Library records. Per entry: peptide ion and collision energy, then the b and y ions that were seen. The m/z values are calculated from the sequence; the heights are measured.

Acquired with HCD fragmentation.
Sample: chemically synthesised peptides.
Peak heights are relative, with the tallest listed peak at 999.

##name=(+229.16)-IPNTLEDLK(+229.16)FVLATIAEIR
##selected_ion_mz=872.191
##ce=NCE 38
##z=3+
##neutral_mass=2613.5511
mass/charge   Intensity       label
===================================
    175.119         373          y1
    288.203         424          y2
    343.254         999          b1
    417.246          30          y3
    488.283          61          y4
    601.367          50          y5
    655.398          61          b4
    702.414          91          y6
    741.950          91       b9 2+
    745.469          40      y11 2+
    773.452         161          y7
    802.011         414      y12 2+
    815.484          81      b10 2+
    859.524         111      y13 2+
    865.019         101      b11 2+
    886.536         192          y8
    921.561         101      b12 2+
    924.046          50      y14 2+
    957.079          61      b13 2+
    980.588          50      y15 2+
    985.604         141          y9
   1007.603          61      b14 2+
   1012.551         151          b7
   1031.111          50      y16 2+
   1088.133          61      y17 2+
   1125.635          50          b8
   1132.672         232         y10
   1136.659         636      y18 2+
   1220.727          40      b18 2+
   1489.930          50         y11

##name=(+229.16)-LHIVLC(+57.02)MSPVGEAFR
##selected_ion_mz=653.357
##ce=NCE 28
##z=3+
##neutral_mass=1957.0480
mass/charge   Intensity       label
===================================
    175.119          67          y1
    297.202         333       b3 2+
    346.736         599       b4 2+
    388.208         333       y7 2+
    403.279         466       b5 2+
    431.725         133       y8 2+
    480.313         266          b2
    483.294         866       b6 2+
    548.814         133       b7 2+
    577.260          67      y10 2+
    579.289         266          y5
    592.330         333       b8 2+
    593.397         266          b3
    678.357         133          y6
    692.466         400          b4
    775.410         999          y7
    805.550         266          b5
    862.442         466          y8
    993.482         266          y9
   1153.513         133         y10
   1266.597          67         y11

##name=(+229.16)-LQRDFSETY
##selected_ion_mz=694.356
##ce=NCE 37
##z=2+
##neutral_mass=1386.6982
mass/charge   Intensity       label
===================================
    182.081         529          y1
    283.129         450          y2
    343.254         320          b1
    371.724         999       b4 2+
    412.171          10          y3
    445.258         100       b5 2+
    471.313         280          b2
    488.774         210       b6 2+
    553.296         769       b7 2+
    603.819         310       b8 2+
    627.414          40          b3
    742.441          80          b4
    889.509          30          b5
    917.400          50          y7
    976.541          50          b6
   1045.458         100          y8
   1105.584         120          b7
   1206.632          20          b8

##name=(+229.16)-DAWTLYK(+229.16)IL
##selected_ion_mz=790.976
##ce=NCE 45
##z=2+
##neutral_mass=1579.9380
mass/charge   Intensity       label
===================================
    345.197         999          b1
    416.234         739          b2
    602.314         450          b3
    602.444         160          y3
    668.887          70       b7 2+
    703.361         519          b4
    725.429          10       b8 2+
    765.507         120          y4
    816.445         280          b5
    878.591          50          y5
   1165.718          10          y7
   1236.755          10          y8

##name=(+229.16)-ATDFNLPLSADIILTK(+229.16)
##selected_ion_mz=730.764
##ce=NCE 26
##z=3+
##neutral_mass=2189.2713
mass/charge   Intensity       label
===================================
    376.276         480          y1
    477.323         669          y2
    517.282          30          b3
    590.407         589          y3
    650.408          50      y10 2+
    664.350          30          b4
    703.492         430          y4
    778.393         180          b5
    816.576          60          y5
    891.477         999          b6
    931.603         100          y6
   1002.640          40          y7
   1089.672          20          y8
   1101.614         100          b8
   1188.646          20          b9
   1259.683          20         b10
   1299.808          30         y10
   1374.710         160         b11
   1487.794          40         b12

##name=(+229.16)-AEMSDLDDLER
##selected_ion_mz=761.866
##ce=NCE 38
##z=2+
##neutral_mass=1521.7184
mass/charge   Intensity       label
===================================
    175.119         809          y1
    301.207         270          b1
    304.162          80          y2
    417.246         999          y3
    430.250         410          b2
    532.273         679          y4
    561.290         220          b3
    647.299          60          y5
    648.322         130          b4
    760.384         529          y6
    763.349         809          b5
    875.411          60          y7
    876.433         110          b6
    962.443          90          y8
    991.460         320          b7
   1093.483         140          y9
   1106.487         569          b8
   1219.571          60          b9
   1222.526         110         y10
   1348.614         110         b10

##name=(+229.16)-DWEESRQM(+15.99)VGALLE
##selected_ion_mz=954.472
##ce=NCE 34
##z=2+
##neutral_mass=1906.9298
mass/charge   Intensity       label
===================================
    148.060         100          y1
    261.145         300          y2
    345.197         999          b1
    374.229          30          y3
    531.276         170          b2
    580.780         120       b7 2+
    654.298          50       b8 2+
    660.319         350          b3
    703.832          40       b9 2+
    732.343         100      b10 2+
    767.862         310      b11 2+
    789.362         430          b4
    824.404         310      b12 2+
    876.394         150          b5
    880.946         200      b13 2+
   1032.495          80          b6
   1119.583          50         y10
   1160.553          30          b7
   1248.625          20         y11
   1563.747          30         y13

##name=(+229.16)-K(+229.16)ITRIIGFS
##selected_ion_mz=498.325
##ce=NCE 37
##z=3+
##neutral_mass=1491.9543
mass/charge   Intensity       label
===================================
    106.050         956          y1
    253.118         695          y2
    294.218         521       b1 2+
    310.140          87          y3
    350.760         651       b2 2+
    401.284         434       b3 2+
    423.224          43          y4
    479.334         651       b4 2+
    535.876         304       b5 2+
    587.428          87          b1
    592.418         217       b6 2+
    620.929         999       b7 2+
    692.409         130          y6
    694.463         217       b8 2+
    793.457         261          y7
    906.541         434          y8